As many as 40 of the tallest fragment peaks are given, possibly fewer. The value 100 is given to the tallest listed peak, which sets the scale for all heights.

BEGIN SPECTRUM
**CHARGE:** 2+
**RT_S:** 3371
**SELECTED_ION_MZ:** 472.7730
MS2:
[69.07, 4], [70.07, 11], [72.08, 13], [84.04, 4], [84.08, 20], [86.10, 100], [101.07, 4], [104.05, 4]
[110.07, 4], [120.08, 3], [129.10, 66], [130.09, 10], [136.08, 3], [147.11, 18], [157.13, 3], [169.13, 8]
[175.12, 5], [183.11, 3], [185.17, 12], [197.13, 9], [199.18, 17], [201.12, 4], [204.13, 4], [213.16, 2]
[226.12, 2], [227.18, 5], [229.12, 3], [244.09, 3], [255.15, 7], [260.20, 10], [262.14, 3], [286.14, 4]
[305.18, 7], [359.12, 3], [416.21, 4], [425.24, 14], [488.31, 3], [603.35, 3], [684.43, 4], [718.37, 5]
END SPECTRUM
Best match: ILDGLQTGK 0.99
Molecular formula: C41H73N11O14 | Monoisotopic mass: 943.5338 Da | Error: -2.5 ppm | Intensity explained: 68% | Cleavages seen: 5 of 8 | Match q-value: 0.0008
Peak identities: immonium L/I 86.10, y1-H2O 129.10, immonium K-NH3 84.08, y1 147.11, a2 199.18, y1-NH3 130.09, y3 305.18, b2 227.18, y7 718.37, internal LDG 286.14, immonium Q-NH3 84.04, internal LD-CO 201.12, y4-NH3 416.21, y2 204.13, immonium Q 101.07, internal LD 229.12, y6 603.35

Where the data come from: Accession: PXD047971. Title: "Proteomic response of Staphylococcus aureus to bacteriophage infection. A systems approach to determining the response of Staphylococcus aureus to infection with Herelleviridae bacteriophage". Source organism: Staphylococcus aureus. Cells were lysed with lysostaphin and deoxycholate, reduced with TCEP, alkylated with chloroacetamide, precipitated with chloroform-methanol, digested with trypsin and desalted on C18. Analysis was by nanoLC reversed-phase C18 on a Q Exactive HF-X with nano-ESI. Experimental condition: strain: SA191REV (sequence type 239); material: cells; medium: LB. The protein sample was treated with trypsin for digestion.